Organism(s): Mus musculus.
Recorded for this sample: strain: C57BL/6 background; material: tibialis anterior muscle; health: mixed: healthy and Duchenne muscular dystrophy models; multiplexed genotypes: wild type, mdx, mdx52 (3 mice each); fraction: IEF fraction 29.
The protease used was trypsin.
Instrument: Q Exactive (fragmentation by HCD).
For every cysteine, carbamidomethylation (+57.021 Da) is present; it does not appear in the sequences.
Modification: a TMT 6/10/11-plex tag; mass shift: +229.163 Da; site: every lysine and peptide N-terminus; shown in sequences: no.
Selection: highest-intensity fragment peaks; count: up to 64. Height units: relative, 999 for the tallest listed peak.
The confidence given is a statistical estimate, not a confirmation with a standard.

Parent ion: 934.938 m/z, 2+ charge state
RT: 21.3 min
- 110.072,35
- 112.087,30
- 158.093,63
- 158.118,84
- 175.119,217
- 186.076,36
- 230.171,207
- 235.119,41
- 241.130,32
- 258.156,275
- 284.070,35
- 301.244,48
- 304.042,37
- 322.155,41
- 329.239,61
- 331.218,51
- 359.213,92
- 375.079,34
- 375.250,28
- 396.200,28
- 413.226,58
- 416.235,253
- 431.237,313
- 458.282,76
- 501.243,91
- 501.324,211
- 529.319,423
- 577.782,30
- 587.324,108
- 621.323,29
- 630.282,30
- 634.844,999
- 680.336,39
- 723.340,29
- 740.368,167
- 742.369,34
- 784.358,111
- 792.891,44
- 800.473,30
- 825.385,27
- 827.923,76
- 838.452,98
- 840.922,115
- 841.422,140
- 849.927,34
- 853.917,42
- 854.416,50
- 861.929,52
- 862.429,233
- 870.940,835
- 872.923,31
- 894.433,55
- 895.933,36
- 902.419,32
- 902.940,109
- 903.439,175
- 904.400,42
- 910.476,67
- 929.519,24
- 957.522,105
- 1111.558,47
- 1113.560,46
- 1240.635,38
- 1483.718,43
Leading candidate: VEEVRDAM(ox)ENEM(ox)R
How sure: good, 90%
Elemental formula: C71[13C]4H126N21[15N]O29S2
Calculated monoisotopic mass: 1867.8607 Da
Taxon: Mus musculus
Stretches of unproven order: V4-D6, A7-E11
Peak identities:
- 110.072,35 ?
- 112.087,30 Imm-R-NH3
- 158.093,63 y1-NH3
- 158.118,84 ?
- 175.119,217 y1
- 186.076,36 ?
- 230.171,207 whole tag
- 235.119,41 ?
- 241.130,32 ?
- 258.156,275 y2-CH4SO
- 284.070,35 ?
- 301.244,48 a1
- 304.042,37 ?
- 322.155,41 y2
- 329.239,61 b1
- 331.218,51 ?
- 359.213,92 ?
- 375.079,34 ?
- 375.250,28 ?
- 396.200,28 ?
- 413.226,58 ?
- 416.235,253 ?
- 431.237,313 ?
- 458.282,76 b2
- 501.243,91 y4-CH4SO
- 501.324,211 ?
- 529.319,423 ?
- 577.782,30 ?
- 587.324,108 b3
- 621.323,29 ?
- 630.282,30 y5-CH4SO
- 634.844,999 ?
- 680.336,39 ?
- 723.340,29 ?
- 740.368,167 ?
- 742.369,34 ?
- 784.358,111 ?
- 792.891,44 ?
- 800.473,30 ?
- 825.385,27 ?
- 827.923,76 ?
- 838.452,98 ?
- 840.922,115 ?
- 841.422,140 ?
- 849.927,34 ?
- 853.917,42 ?
- 854.416,50 ?
- 861.929,52 ?
- 862.429,233 ?
- 870.940,835 ?
- 872.923,31 ?
- 894.433,55 ?
- 895.933,36 ?
- 902.419,32 ?
- 902.940,109 prec-CH4SO++
- 903.439,175 prec-CH4SO++ 13C
- 904.400,42 ?
- 910.476,67 ?
- 929.519,24 ?
- 957.522,105 b6
- 1111.558,47 ?
- 1113.560,46 ?
- 1240.635,38 b9-CH4SO
- 1483.718,43 b11-CH4SO